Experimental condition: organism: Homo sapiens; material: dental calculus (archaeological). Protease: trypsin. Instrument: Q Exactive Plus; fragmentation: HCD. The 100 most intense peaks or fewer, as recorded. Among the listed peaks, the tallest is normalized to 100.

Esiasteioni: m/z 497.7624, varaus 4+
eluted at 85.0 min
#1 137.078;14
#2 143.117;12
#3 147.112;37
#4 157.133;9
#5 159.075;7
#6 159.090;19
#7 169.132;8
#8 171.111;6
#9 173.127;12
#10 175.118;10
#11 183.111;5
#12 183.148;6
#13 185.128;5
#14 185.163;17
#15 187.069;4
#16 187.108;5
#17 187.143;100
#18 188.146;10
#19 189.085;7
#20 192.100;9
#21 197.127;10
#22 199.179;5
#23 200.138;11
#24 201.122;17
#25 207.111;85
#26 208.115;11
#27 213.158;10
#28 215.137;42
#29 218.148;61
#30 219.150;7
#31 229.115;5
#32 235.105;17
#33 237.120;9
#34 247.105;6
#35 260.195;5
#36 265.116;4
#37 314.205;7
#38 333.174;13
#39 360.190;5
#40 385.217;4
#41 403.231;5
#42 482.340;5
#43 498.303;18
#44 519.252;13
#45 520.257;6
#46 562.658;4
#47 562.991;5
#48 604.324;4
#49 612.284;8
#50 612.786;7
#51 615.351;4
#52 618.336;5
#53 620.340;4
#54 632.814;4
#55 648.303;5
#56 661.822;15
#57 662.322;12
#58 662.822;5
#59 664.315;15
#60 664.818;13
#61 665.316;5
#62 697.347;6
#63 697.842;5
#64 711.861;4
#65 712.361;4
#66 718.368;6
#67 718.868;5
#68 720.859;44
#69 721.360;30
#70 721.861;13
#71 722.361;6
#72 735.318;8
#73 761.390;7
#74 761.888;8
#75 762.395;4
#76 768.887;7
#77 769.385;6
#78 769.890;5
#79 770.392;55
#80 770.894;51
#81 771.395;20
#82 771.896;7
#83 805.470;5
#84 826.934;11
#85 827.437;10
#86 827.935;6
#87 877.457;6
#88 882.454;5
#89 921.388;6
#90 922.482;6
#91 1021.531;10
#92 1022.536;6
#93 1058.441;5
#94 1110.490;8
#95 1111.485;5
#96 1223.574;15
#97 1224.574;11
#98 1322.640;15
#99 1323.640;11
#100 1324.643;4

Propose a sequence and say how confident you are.
AYTLVLLRHGESEWN[Deamidated]AK - 99%

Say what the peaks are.
147.112 (y1); 218.148 (y2); 333.174 (y3); 519.252 (y4); 735.318 (y6); 921.388 (y8); 1058.441 (y9); 664.315 (y11²⁺); 720.859 (y12²⁺); 770.392 (y13²⁺); 826.934 (y14²⁺); 877.457 (y15²⁺); 235.105 (b2); 200.138 (y2-H2O); 201.122 (y2-NH3); 711.861 (y12-H2O²⁺); 761.390 (y13-H2O²⁺); 761.888 (y13-NH3²⁺); 618.336 (b11-H2O²⁺); 207.111 (a2); 159.075 (int GE-CO); 185.163 (int LV-CO); 187.069 (int GE); 187.143 (int TL-CO); 197.127 (int TL-H2O); 213.158 (int LV); 215.137 (int TL); 237.120 (int YT-CO); 247.105 (int YT-H2O); 265.116 (int YT); 314.205 (int TLV); 482.340 (int VLLR); 159.090 (Imm-W); 188.146 (int TL-CO 13C); 208.115 (a2 13C); 219.150 (y2 13C); 520.257 (y4 13C); 664.818 (y11²⁺ 13C); 665.316 (y11²⁺ 13C2); 712.361 (y12-H2O²⁺ 13C); 721.360 (y12²⁺ 13C); 721.861 (y12²⁺ 13C2); 722.361 (y12²⁺ 13C3); 762.395 (y13-NH3²⁺ 13C); 770.894 (y13²⁺ 13C); 771.395 (y13²⁺ 13C2); 771.896 (y13²⁺ 13C3); 827.437 (y14²⁺ 13C); 827.935 (y14²⁺ 13C2)